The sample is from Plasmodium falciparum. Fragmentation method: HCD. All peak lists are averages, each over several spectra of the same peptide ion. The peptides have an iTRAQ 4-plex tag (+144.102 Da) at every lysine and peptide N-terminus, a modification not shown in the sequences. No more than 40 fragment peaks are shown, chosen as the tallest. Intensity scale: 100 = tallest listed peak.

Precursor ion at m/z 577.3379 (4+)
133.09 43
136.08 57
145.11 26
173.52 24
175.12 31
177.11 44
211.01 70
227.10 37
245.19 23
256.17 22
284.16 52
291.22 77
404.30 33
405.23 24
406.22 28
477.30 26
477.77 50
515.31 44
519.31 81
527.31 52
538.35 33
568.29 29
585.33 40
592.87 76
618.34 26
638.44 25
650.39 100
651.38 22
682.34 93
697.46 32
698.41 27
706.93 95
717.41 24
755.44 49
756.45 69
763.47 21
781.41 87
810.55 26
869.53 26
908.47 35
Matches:
1. M(ox)LYNVLIDNFLLHIRK, 99%
Mods: oxidation on M1; Bonds covered: 10 of 15
Marked peaks:
m/z 650.39: y9++
m/z 706.93: y10++
m/z 682.34: b4+
m/z 781.41: b5+
m/z 291.22: y1+
m/z 592.87: y8++
m/z 136.08: Y immonium
m/z 697.46: y4+
m/z 568.29: b3+
m/z 698.41: y10-NH3++
m/z 810.55: y5+
m/z 145.11: intact tag
m/z 618.34: b4-CH4SO+
m/z 717.41: b5-CH4SO+
m/z 405.23: b2+
m/z 763.47: y11++